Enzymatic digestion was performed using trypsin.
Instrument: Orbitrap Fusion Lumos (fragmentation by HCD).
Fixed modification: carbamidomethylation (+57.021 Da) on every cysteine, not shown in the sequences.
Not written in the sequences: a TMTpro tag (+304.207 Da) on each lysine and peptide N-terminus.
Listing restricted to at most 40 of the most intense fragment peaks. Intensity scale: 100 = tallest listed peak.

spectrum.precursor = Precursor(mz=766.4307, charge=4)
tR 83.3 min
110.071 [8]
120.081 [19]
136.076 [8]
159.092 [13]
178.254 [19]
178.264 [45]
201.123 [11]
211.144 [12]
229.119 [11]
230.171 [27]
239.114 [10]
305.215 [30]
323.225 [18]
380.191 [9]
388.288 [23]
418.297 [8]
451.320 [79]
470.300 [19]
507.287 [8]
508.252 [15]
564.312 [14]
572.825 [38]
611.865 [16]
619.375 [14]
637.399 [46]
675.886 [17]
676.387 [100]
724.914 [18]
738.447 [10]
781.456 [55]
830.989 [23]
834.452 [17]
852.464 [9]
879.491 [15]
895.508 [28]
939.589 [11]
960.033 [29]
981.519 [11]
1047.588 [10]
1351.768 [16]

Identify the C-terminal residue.
K, lysine.

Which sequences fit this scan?
W[+15.9949]KPWEPLVEEPPANQWK
Conf.: 90%

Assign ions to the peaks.
imm. W 159.092; int. VE-CO 201.123; int. PL 211.144; int. VE 229.119; tag ion 305.215; int. PPAN 380.191; y1 451.320; b2^2 470.300; b1 507.287; int. PPANQ 508.252; y7-NH3^2 564.312; y7^2 572.825; b4^2 611.865; y2 637.399; b5^2 676.387; b6^2 724.914; b7^2 781.456; b8^2 830.989; b9^2 895.508; b2 939.589; b10^2 960.033; y6 1047.588; b5 1351.768

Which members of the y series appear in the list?
y1, y2, y6 and y7.

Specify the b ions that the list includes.
b1, b2, b4, b5, b6, b7, b8, b9 and b10.